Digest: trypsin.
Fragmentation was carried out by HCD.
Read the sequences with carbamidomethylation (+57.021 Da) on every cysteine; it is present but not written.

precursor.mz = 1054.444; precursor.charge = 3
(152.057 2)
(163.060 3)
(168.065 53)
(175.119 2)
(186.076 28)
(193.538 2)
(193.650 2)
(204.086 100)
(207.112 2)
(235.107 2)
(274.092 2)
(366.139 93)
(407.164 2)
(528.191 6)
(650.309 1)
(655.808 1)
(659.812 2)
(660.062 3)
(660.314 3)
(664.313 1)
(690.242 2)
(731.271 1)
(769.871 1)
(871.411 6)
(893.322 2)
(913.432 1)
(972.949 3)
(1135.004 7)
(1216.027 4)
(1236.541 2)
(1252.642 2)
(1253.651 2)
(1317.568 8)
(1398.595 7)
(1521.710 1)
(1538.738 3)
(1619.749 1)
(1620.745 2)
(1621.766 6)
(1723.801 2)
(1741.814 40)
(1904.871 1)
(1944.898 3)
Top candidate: AYVCGIQNSVSAN[Glycan:HexNAc4Hex5]R
Confidence: high
Molecular formula: C125H205N25O67S; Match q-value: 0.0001; Neutral mass: 3160.310 Da
Peak assignments: 168.07 ox HexNAc-2H2O; 175.12 y1; 186.08 ox HexNAc-H2O; 204.09 ox HexNAc; 207.11 a2; 235.11 b2; 366.14 ox HexHexNAc; 528.19 ox Hex2HexNAc; 664.31 b6; 769.87 Y0^2; 871.41 Y1^2; 972.95 Y2^2; 1135.00 Y4^2; 1216.03 Y5^2; 1538.74 Y0; 1741.81 Y1; 1944.90 Y2